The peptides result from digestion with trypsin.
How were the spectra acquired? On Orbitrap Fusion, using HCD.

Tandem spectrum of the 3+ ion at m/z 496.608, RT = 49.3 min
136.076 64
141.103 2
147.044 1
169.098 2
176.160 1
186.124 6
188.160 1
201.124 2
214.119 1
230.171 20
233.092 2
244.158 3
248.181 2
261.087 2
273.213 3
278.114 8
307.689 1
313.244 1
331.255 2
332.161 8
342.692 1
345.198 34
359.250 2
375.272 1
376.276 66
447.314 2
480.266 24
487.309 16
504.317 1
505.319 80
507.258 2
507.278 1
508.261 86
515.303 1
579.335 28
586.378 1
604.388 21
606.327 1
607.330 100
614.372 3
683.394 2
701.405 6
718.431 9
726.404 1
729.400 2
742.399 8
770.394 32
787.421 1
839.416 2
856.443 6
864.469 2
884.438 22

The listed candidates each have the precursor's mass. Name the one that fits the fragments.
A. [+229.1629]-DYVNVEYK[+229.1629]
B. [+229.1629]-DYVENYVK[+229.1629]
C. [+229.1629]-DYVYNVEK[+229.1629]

Pick C, [+229.1629]-DYVYNVEK[+229.1629].

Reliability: 99%
Peaks accounted for: 376.276 (y1), 505.319 (y2), 604.388 (y3), 718.431 (y4), 345.198 (b1), 508.261 (b2), 607.330 (b3), 770.394 (b4), 884.438 (b5), 359.250 (y1-NH3), 487.309 (y2-H2O), 244.158 (y2-H2O 2+), 586.378 (y3-H2O), 701.405 (y4-NH3), 864.469 (y5-NH3), 480.266 (a2), 579.335 (a3), 742.399 (a4), 856.443 (a5), 186.124 (NV-CO internal), 214.119 (NV internal), 278.114 (YN internal), 136.076 (imm(Y)), 230.171 (tag ion)